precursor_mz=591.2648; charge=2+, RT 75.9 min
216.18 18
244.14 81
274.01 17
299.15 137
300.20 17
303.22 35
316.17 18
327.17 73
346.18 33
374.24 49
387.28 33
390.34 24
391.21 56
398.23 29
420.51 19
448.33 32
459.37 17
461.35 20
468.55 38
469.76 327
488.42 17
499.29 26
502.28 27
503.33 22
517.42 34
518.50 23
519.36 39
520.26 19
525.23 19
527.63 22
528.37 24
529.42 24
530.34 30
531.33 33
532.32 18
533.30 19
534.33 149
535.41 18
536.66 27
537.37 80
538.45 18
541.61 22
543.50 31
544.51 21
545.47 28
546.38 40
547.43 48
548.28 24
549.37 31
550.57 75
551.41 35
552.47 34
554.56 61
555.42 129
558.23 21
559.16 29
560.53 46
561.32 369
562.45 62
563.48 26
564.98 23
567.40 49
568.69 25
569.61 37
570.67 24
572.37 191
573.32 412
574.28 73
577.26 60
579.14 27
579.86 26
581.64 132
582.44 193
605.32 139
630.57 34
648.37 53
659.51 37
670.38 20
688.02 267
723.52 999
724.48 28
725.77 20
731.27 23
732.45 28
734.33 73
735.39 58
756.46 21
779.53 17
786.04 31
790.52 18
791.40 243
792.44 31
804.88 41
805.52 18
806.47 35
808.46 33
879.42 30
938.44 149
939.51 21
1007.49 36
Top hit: GWFGEAC[Carbamidomethyl]AQR
Reliability: 99%
Modified residues: carbamidomethylation on C7 | Theoretical neutral mass: 1180.5084 Da | Precursor error: +5.6 ppm | Explained intensity: 26% | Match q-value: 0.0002 | Neutral mass: 1180.515 Da | Residues the ladder does not order: G1-W2
Assigned peaks:
- a(2), 216.18
- b(2), 244.14
- y(2), 303.22
- y(3), 374.24
- b(3), 391.21
- y(8)++, 469.76
- y(4), 534.33
- y(4) M+1, 535.41
- b(5), 577.26
- precursor-H2O++, 582.44
- y(5), 605.32
- b(6), 648.37
- y(6), 734.33
- y(7), 791.40
- y(7) M+1, 792.44
- b(8), 879.42
- y(8), 938.44
- y(8) M+1, 939.51
- b(9), 1007.49

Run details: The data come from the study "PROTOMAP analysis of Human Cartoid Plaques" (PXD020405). The specimen is from Homo sapiens. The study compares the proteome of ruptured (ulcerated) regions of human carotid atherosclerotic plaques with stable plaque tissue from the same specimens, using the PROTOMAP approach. Sample conditions: material: carotid atherosclerotic plaque tissue; clinical group: carotid atherosclerosis; method: SDS-PAGE in-gel tryptic digest, label-free LC-MS/MS; fraction: gel band 3. For digestion, trypsin was used. Fragmentation technique: CID. Low-resolution MS/MS; allow 0.5 m/z on fragment masses.